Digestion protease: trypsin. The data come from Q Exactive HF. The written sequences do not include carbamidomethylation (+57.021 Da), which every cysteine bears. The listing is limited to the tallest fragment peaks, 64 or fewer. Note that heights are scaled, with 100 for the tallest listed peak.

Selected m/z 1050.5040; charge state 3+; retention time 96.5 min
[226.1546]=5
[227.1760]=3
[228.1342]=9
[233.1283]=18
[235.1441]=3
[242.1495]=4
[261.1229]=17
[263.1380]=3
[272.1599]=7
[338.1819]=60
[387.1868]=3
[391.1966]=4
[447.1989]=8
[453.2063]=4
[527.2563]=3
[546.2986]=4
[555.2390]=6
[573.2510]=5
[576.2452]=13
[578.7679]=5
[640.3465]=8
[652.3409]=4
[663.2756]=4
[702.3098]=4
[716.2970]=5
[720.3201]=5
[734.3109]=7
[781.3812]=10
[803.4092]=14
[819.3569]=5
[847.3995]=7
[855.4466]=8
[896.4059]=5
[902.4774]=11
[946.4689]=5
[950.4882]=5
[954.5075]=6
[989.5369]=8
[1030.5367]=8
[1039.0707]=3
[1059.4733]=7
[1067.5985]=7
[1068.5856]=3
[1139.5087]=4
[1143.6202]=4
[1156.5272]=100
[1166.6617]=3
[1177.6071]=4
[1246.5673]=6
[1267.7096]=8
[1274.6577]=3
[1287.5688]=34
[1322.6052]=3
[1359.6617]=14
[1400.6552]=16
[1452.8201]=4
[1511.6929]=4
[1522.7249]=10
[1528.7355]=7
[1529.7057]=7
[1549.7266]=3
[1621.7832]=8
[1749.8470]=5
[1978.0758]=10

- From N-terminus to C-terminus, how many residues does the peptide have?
  It has 26 residues.

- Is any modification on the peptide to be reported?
  No, none.

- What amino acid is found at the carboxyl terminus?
  R (arginine).

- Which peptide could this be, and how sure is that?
  SIADGEFPKWDLYVQIMPYDEAKDYR
ID confidence: high

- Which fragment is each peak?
    1156.5272 y9
  338.1819 y2
  1287.5688 y10
  233.1283 internal PY-CO
  261.1229 internal PY
  1400.6552 y11
  1359.6617 b12
  803.4092 internal PKWDLY
  1522.7249 b13
  781.3812 y6
  228.1342 internal VQ
  1621.7832 b14
  640.3465 internal PKWDL
  1059.4733 y8
  272.1599 b3
  1246.5673 b11
  555.2390 b6-H2O
  896.4059 y7
  226.1546 internal PK
  573.2510 b6
  720.3201 b7
  1749.8470 b15
  578.7679 y9++
  1511.6929 y12-NH3
  652.3409 y5
  453.2063 y3
  242.1495 internal QI
  1139.5087 y9-NH3
  391.1966 y6++
  702.3098 b7-H2O
  235.1441 internal YV-CO
  263.1380 internal YV
  387.1868 b4

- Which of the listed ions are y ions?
  y2, y3, y5, y6, y7, y8, y9, y10 and y11.

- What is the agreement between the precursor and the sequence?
  That is an error of +1.6 ppm, since the calculated m/z is 1050.5023.

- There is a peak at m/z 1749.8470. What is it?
  m/z 1749.8470, ion b15, the first 15 residues (SIADGEFPKWDLYVQ), charge 1+.